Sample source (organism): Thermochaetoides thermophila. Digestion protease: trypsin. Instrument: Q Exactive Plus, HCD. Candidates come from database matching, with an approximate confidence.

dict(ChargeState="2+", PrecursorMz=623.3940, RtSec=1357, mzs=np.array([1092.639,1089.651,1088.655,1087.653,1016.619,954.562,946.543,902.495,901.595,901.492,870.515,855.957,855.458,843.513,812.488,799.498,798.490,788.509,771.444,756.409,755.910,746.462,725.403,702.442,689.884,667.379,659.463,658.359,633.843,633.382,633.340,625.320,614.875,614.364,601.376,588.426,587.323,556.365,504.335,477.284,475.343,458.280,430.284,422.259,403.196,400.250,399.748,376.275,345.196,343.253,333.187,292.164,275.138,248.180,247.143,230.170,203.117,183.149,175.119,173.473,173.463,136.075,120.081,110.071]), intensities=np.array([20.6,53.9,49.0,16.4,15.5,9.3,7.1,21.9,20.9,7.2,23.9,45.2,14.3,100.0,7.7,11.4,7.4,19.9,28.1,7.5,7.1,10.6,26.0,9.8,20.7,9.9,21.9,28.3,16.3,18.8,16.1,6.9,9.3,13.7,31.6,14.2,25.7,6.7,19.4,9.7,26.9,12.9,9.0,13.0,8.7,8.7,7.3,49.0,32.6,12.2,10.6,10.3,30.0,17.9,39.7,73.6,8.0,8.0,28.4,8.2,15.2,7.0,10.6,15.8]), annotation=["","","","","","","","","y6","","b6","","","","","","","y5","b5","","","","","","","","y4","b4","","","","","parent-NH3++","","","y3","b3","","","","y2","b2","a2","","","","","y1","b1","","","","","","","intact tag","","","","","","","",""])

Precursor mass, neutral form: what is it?
Subtract 1.00728 from the m/z and multiply the result by 2: 1244.773 Da.

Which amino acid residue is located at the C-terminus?
K, lysine.

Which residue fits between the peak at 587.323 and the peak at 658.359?
Here the gap is 71.036, a match for alanine (A) with its residue mass of 71.037.

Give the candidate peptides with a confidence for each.
[+229.1629]-DIEAIVK[+229.1629]
Posterior probability: 0.99